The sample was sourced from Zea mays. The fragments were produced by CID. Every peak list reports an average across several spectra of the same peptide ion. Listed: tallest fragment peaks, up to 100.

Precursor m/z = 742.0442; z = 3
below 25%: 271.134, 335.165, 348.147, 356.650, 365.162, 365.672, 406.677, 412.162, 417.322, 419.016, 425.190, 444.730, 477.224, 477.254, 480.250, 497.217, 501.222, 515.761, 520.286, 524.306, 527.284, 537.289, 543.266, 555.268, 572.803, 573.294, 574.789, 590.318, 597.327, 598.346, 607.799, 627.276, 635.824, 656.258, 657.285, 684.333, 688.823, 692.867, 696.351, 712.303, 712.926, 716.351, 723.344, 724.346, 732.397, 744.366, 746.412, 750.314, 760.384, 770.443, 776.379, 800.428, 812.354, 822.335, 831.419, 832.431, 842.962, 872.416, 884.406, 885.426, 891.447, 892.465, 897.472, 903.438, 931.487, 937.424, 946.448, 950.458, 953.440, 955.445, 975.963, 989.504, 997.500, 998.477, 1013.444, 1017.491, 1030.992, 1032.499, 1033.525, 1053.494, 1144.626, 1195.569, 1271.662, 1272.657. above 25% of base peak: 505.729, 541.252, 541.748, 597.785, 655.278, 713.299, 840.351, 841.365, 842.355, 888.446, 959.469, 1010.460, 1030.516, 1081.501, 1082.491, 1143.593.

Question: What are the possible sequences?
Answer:
1) HM[Oxidation]EQLGQLGAIAAGAYALHEK: 0.99

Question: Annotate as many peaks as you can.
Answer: [(271.134, "internal AAGA"), (348.147, "b6-NH3++"), (356.650, "b6++"), (412.162, "b7-NH3++"), (444.730, "y8++"), (477.224, "b8++"), (480.250, "y9++"), (497.217, "b9-NH3++"), (505.729, "b9++"), (515.761, "y10++"), (541.252, "b10++"), (597.327, "y5+"), (597.785, "b11++"), (627.276, "a5+"), (655.278, "b5+"), (688.823, "b14-NH3++"), (692.867, "y14++"), (696.351, "y20+++"), (712.303, "b6+"), (724.346, "b15-NH3++"), (760.384, "y6+"), (812.354, "a7+"), (822.335, "b7-H2O+"), (831.419, "y7+"), (840.351, "b7+"), (841.365, "b7+ 13C"), (842.355, "b7+ 13C2"), (888.446, "y8+"), (946.448, "b9-CH4SO+"), (953.440, "b8+"), (959.469, "y9+"), (1010.460, "b9+"), (1017.491, "b10-CH4SO+"), (1030.516, "y10+"), (1030.992, "b20-NH3++"), (1053.494, "a10+"), (1081.501, "b10+"), (1082.491, "b10+ 13C"), (1143.593, "y11+"), (1271.662, "y13+"), (1272.657, "b13-CH4SO+")]